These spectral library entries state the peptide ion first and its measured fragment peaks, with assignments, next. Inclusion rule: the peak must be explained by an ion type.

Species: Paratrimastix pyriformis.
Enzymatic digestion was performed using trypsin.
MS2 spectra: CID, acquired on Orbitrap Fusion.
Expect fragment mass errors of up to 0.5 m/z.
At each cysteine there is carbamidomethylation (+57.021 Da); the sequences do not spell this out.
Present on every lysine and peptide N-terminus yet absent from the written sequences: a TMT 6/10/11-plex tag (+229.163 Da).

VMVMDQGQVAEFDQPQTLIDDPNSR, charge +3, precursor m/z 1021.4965
473.27,70% y4;
474.25,16% y4 M+1;
559.42,11% b3;
588.24,43% y5;
628.44,52% y11^2;
692.40,17% y12^2;
703.24,83% y6;
704.14,18% y6 M+1;
783.23,28% b12^2;
805.39,12% b5;
816.23,58% y7;
817.28,34% y7 M+1;
888.15,30% y15^2;
904.46,16% b14^2;
929.37,11% y8;
933.47,13% b6;
1067.66,22% b17^2;
1115.47,100% b18-H2O^2;
1118.66,41% b8;
1119.73,16% b8 M+1;
1124.30,17% b18^2;
1180.81,39% b19^2;
1217.70,40% b9;
1218.70,28% b9 M+1;
1255.69,76% y11;
1256.72,38% y11 M+1;
1286.95,14% b21-H2O^2;
1288.83,28% b10;
1289.74,19% b10 M+1;
1417.87,29% b11;
1418.89,32% b11 M+1;
1498.82,15% y13;
1564.84,16% b12;
1807.96,43% b14;
1809.00,37% b14 M+1
Reliability: near certain, 99%

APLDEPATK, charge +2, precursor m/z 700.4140
273.40,20% a1;
301.30,40% b1;
376.36,10% y1;
477.32,10% y2;
511.36,7% b3;
626.39,100% b4;
645.51,58% y4;
755.37,24% b5;
774.44,54% y5;
1099.70,33% y8
Reliability: near certain, 99%

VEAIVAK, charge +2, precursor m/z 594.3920
301.33,28% a1;
329.34,52% b1;
376.33,57% y1;
430.31,11% a2 or y2-NH3;
447.37,78% y2;
458.30,82% b2;
501.30,7% a3;
529.36,69% b3;
530.35,4% b3 M+1;
546.35,100% y3;
547.34,11% y3 M+1;
585.52,38% parent-H2O^2;
614.43,11% a4;
642.43,87% b4;
659.53,58% y4;
730.51,82% y5;
741.56,65% b5;
812.51,39% b6;
841.54,8% y6-H2O;
859.55,99% y6
Reliability: near certain, 99%

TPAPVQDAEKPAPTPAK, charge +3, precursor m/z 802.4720
331.30,20% b1;
376.32,9% y1;
471.32,3% a3;
499.33,13% b3;
544.38,29% y3;
545.43,7% y3 M+1;
634.65,44% y8^2;
695.35,3% b5;
734.73,100% y10^2;
742.48,34% y5;
748.74,88% b10^2;
788.11,32% b11-H2O^2;
813.53,3% y6;
832.82,33% b12^2;
856.18,5% y12^2;
910.61,51% y7;
911.72,33% y7 M+1;
931.97,14% b14^2;
938.52,25% b7;
954.46,33% y14^2;
1138.75,11% b9;
1139.83,9% b9 M+1
Reliability: near certain, 99%

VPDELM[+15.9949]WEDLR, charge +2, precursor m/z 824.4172
288.26,59% y2;
301.28,17% a1;
329.34,47% b1;
541.35,48% b3;
670.39,9% b4;
783.42,12% b5;
815.46,34% parent-H2O^2;
1107.66,35% y8;
1245.73,8% b8;
1319.75,100% y10;
1360.74,68% b9
Reliability: near certain, 99%